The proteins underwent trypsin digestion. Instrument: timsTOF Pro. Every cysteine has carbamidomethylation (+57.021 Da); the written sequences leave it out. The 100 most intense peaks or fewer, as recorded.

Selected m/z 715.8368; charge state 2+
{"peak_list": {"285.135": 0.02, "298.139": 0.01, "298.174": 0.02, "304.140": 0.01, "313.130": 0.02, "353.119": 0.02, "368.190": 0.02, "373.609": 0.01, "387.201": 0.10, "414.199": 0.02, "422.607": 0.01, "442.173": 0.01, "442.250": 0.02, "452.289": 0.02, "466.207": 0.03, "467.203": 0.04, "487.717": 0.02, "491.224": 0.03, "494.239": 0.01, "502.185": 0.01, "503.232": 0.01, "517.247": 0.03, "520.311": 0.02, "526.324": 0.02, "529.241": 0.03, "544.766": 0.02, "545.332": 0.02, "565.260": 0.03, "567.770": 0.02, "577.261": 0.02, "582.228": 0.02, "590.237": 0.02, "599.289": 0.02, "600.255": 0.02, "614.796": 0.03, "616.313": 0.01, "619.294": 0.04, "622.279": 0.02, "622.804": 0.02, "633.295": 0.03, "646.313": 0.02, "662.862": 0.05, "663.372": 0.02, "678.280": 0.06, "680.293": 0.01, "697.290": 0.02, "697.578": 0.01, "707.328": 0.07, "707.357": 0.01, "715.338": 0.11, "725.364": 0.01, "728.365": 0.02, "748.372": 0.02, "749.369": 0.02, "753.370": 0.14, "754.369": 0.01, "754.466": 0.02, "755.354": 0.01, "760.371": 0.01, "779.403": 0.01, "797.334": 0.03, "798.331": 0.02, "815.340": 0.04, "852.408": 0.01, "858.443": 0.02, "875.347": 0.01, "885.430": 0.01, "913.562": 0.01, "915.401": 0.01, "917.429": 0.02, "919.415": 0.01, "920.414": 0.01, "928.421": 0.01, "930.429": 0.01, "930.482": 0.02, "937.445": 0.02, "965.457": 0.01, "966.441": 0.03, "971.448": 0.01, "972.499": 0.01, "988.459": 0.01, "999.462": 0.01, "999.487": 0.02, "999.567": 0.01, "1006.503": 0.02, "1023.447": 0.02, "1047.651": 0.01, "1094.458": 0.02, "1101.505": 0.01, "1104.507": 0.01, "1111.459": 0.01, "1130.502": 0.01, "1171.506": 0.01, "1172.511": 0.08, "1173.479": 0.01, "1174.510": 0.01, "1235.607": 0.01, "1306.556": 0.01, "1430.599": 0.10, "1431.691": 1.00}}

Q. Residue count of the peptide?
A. 11 residues in total.

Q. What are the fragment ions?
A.
- y3, 466.207
- y5, 678.280
- y6, 815.340
- y7, 928.421
- y9, 1171.506
- b4, 503.232
- b5, 616.313
- b6, 753.370
- b8, 965.457
- b10²⁺, 633.295
- y2-H2O, 285.135
- y6-H2O, 797.334
- y9-H2O²⁺, 577.261
- b5-NH3, 599.289
- b6-H2O²⁺, 368.190
- precursor-NH3²⁺, 707.328
- b6 isotope, 754.369
- y6-H2O isotope, 798.331

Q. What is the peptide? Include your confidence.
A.
- MKQDIHPDYHF (fairly high)

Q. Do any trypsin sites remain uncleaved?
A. n = 1; after K2.

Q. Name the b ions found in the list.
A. b4, b5, b6, b8 and b10.

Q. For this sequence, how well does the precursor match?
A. The m/z calculates to 715.8297, so the error is +9.9 ppm.

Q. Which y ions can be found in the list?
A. y3, y5, y6, y7 and y9.